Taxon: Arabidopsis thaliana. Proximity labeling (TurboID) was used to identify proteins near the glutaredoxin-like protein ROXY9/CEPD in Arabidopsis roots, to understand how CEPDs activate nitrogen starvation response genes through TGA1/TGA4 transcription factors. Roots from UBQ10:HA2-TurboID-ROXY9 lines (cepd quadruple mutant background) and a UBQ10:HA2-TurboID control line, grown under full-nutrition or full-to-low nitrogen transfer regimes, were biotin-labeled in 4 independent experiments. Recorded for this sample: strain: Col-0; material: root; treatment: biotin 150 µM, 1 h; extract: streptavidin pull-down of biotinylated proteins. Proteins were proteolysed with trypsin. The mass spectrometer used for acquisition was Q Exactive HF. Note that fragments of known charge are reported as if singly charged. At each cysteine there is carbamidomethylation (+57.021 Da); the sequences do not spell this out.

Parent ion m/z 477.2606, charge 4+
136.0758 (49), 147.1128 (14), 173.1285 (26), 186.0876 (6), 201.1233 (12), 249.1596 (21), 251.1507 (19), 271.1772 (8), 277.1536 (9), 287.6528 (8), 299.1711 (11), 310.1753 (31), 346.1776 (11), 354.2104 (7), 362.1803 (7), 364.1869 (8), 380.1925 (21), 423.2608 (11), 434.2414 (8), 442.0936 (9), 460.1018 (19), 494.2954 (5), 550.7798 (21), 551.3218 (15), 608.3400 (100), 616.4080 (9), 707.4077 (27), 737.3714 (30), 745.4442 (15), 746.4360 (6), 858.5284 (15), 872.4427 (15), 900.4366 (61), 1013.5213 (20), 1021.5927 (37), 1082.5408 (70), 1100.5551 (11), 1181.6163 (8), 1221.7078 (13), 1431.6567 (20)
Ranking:
- AERPPWYLSVVGGALYK 0.99
Modified residues: none | Chemical formula: C91H136N22O23 | Matched intensity: 74% | Bonds covered: 11 of 16 | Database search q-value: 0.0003 | Observed mass: 1905.013 Da
What each peak is: 136.0758 -> immonium Y, 147.1128 -> y1, 173.1285 -> int LS-CO, 186.0876 -> int GGA, 201.1233 -> int LS, 249.1596 -> int YL-CO, 277.1536 -> int YL, 299.1711 -> int GGAL, 310.1753 -> y2, 346.1776 -> int YLS-H2O, 354.2104 -> y7^2, 364.1869 -> int YLS, 423.2608 -> y3, 494.2954 -> y4, 550.7798 -> b9^2, 551.3218 -> y5, 608.3400 -> y6, 707.4077 -> y7, 737.3714 -> b6, 872.4427 -> a7, 900.4366 -> b7, 1013.5213 -> b8, 1082.5408 -> b9-H2O, 1100.5551 -> b9, 1181.6163 -> b10-H2O